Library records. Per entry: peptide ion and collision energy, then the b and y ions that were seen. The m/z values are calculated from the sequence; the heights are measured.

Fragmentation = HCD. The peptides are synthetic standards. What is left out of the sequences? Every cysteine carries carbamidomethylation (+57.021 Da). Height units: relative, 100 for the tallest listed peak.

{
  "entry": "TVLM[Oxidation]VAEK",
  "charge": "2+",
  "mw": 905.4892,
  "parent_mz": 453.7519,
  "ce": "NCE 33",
  "masses": [147.113,201.123,314.207,347.193,446.261,461.243,593.296,631.348,706.380],
  "heights": [100,48,7,9,8,22,9,7,21],
  "label": ["y1","b2","b3","y3","y4","b4","y5","b6","y6"]
}

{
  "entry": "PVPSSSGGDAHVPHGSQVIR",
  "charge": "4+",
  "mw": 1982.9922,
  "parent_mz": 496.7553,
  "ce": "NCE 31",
  "masses": [175.119,197.128,266.152,288.203,294.181,301.685,330.195,377.212,387.271,398.725,400.891,447.251,458.241,468.245,477.248,490.564,496.725,506.259,515.330,535.269,546.259,564.280,596.631,600.833,602.362,612.299,659.383,715.368,758.884,784.347,796.442,802.400,845.916,855.384,893.495,894.443,992.564,1129.623,1603.794],
  "heights": [18,15,3,1,1,1,1,1,1,4,1,11,2,2,2,1,100,1,1,2,1,2,8,2,2,1,4,2,1,1,1,7,4,1,15,1,2,1,1],
  "label": ["y1","b2","y7+++","y2","b3","y5++","y6++","y10+++","y3","y7++","y11+++","y8++","y13+++","b5","y14+++","b16+++","b11++","y15+++","y4","y16+++","b12++","y17+++","y18+++","y11++","y5","b7","y6","y14++","y15++","b9","y7","y16++","y17++","b10","y8","y18++","y9","y10","y16"]
}

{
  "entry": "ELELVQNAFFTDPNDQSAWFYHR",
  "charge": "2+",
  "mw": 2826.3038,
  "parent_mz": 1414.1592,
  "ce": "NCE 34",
  "masses": [175.119,243.134,312.178,372.177,475.241,485.261,584.329,622.310,808.389,879.426,966.458,1094.517,1420.639,1535.666,1636.714,1930.851],
  "heights": [22,25,9,29,10,10,7,16,10,16,6,26,100,7,10,7],
  "label": ["y1","b2","y2","b3","y3","b4","b5","y4","y5","y6","y7","y8","y11","y12","y13","y15"]
}

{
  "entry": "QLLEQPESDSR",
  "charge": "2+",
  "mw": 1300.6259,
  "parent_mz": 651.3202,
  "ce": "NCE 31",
  "masses": [175.119,242.150,345.656,355.234,377.178,409.686,464.210,484.277,587.291,593.253,690.305,818.364,947.406,1060.491,1173.575],
  "heights": [100,6,1,4,2,1,2,2,2,1,21,4,6,9,1],
  "label": ["y1","b2","y6++","b3","y3","y7++","y4","b4","y10++","y5","y6","y7","y8","y9","y10"]
}

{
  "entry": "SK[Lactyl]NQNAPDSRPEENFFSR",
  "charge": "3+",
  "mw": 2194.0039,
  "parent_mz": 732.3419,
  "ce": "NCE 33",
  "masses": [175.119,262.151,288.155,402.198,409.219,530.257,591.289,634.805,644.300,670.331,692.318,715.337,740.844,776.363,799.373,833.384,897.414,954.435,1025.469,1181.570],
  "heights": [26,15,31,7,2,4,2,100,3,8,10,5,59,42,6,49,27,98,18,8],
  "label": ["y1","y2","b2","b3","y3","b4","y9++","y10++","b5","y5","y11++","b6","y12++","y13++","y6","y14++","y15++","y16++","y8","y9"]
}

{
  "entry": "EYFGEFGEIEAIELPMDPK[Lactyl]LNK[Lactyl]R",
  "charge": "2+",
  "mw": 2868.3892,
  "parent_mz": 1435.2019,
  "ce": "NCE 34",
  "masses": [175.119,293.113,375.235,489.278,497.203,602.362,626.246,830.336,899.531,959.378,1014.558,1201.505,1242.651,1272.542,1355.735,1484.778,1597.862,1668.899,1797.942],
  "heights": [7,3,2,6,2,3,3,3,100,4,4,2,46,2,10,12,4,5,4],
  "label": ["y1","b2","y2","y3","b4","y4","b5","b7","y6","b8","y7","b10","y9","b11","y10","y11","y12","y13","y14"]
}